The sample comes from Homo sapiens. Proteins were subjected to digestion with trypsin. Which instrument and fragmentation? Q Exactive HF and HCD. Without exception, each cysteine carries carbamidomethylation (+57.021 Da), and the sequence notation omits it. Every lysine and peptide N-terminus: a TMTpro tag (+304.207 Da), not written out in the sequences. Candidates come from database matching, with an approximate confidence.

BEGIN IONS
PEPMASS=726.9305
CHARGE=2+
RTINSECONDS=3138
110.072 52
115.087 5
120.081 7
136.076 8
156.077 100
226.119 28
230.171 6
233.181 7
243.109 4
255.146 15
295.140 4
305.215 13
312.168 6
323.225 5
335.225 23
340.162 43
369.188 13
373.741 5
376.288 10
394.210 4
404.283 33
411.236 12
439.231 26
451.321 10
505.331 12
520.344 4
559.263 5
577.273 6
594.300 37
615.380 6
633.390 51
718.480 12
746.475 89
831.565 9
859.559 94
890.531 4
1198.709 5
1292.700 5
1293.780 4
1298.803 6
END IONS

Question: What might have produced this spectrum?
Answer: VTQLLPQNVH
Estimated confidence: almost certain, 99%
Also possible: none close

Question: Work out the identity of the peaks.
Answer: 156.08: y1 | 859.56: b5 | 746.48: b4 | 110.07: imm(H) | 633.39: b3 | 340.16: int(PQN) | 594.30: y5 | 404.28: b1 | 226.12: int(PQ) | 439.23: int(PQNV) | 255.15: y2 | 369.19: y3 | 305.22: whole tag | 718.48: a4 | 505.33: b2 | 376.29: a1 | 831.57: a5 | 615.38: b3-H2O | 577.27: y5-NH3 | 1198.71: b8 | 243.11: int(QN)

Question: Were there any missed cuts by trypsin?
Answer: None were missed.